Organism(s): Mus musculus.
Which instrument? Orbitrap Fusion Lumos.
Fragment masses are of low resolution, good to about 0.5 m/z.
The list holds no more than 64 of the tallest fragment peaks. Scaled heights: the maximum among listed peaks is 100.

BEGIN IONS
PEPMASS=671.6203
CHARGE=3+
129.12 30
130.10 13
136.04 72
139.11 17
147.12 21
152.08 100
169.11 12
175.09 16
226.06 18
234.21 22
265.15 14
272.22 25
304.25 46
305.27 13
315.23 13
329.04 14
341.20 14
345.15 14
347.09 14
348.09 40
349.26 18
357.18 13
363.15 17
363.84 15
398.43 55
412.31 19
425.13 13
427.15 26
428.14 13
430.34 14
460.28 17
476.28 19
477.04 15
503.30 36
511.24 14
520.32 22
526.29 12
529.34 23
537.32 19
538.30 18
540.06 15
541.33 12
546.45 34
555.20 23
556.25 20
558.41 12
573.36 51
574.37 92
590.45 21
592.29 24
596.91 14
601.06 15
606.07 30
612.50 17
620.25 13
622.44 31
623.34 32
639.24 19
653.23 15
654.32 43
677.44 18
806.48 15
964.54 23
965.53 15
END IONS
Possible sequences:
#1 S(+79.97)PHRS(+79.97)PVQSAESSPTASK | 0.98
Explained intensity: 28%
Bond coverage: 10 of 17
Protein match: Testis-expressed protein 2 (Tex2, Q6ZPJ0)
Peak annotations:
y1-H2O	129.12
y1	147.12
y2	234.21
b2	265.15
b3-H3PO4	304.25
y3	305.27
b4-H3PO4	460.28
b8-H3PO4 2+	476.28
y5	503.30
b4	558.41
y6-NH3	573.36
y6	590.45
b17 3+	623.34
prec-H3PO4 3+	639.24
y7	677.44
y8	806.48
y10	964.54
y10 isotope	965.53